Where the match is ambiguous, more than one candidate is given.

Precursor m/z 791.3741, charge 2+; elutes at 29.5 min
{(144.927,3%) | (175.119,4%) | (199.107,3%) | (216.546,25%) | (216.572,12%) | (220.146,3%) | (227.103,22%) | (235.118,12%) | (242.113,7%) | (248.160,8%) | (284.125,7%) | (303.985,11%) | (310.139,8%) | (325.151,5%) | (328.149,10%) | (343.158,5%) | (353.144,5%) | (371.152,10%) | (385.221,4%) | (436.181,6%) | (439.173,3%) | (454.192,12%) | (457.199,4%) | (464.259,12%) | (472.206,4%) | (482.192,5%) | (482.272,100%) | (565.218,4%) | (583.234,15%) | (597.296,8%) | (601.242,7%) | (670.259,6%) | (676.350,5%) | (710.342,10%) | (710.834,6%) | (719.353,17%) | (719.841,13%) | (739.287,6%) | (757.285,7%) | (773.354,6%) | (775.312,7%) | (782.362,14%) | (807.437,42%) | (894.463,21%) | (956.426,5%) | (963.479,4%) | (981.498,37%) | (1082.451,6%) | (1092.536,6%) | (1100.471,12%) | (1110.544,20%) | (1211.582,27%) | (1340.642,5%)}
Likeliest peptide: SGPETESSPLDPHTK
Probability: 99%
Other possibilities: none close
Chemical formula: C66H104N18O27
Intensity explained: 81%
Bonds covered: 11 of 14
Source protein: Nidogen-2 (NID2, A7E306)
Protein's organism: Bos taurus
Neutral mass: 1580.734 Da
Residues whose order the peaks leave open: S1-G2, P9-L10, T14-K15
Assigned peaks:
{(144.927,3%) [?] | (175.119,4%) [?] | (199.107,3%) [PE-CO internal] | (216.546,25%) [?] | (216.572,12%) [?] | (220.146,3%) [?] | (227.103,22%) [PE internal] | (235.118,12%) [PH internal] | (242.113,7%) [b3] | (248.160,8%) [y2] | (284.125,7%) [GPE internal] | (303.985,11%) [?] | (310.139,8%) [PET-H2O internal] | (325.151,5%) [?] | (328.149,10%) [PET internal] | (343.158,5%) [a4] | (353.144,5%) [b4-H2O] | (371.152,10%) [b4] | (385.221,4%) [y3] | (436.181,6%) [?] | (439.173,3%) [?] | (454.192,12%) [b5-H2O] | (457.199,4%) [?] | (464.259,12%) [y4-H2O] | (472.206,4%) [b5] | (482.192,5%) [?] | (482.272,100%) [y4] | (565.218,4%) [?] | (583.234,15%) [b6-H2O] | (597.296,8%) [y5] | (601.242,7%) [b6] | (670.259,6%) [b7-H2O] | (676.350,5%) [?] | (710.342,10%) [y13-H2O^2] | (710.834,6%) [y13-NH3^2] | (719.353,17%) [y13^2] | (719.841,13%) [?] | (739.287,6%) [?] | (757.285,7%) [b8-H2O] | (773.354,6%) [?] | (775.312,7%) [b8] | (782.362,14%) [parent-H2O^2] | (807.437,42%) [y7] | (894.463,21%) [y8] | (956.426,5%) [?] | (963.479,4%) [y9-H2O] | (981.498,37%) [y9] | (1082.451,6%) [b11-H2O] | (1092.536,6%) [y10-H2O] | (1100.471,12%) [b11] | (1110.544,20%) [y10] | (1211.582,27%) [y11] | (1340.642,5%) [y12]}

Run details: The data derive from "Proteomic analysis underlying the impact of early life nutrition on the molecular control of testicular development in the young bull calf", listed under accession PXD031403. The biological source of the sample is Bos taurus. Experimental condition: material: testes parenchyma. The peptides result from digestion with trypsin. Run on Q Exactive, fragmented with HCD.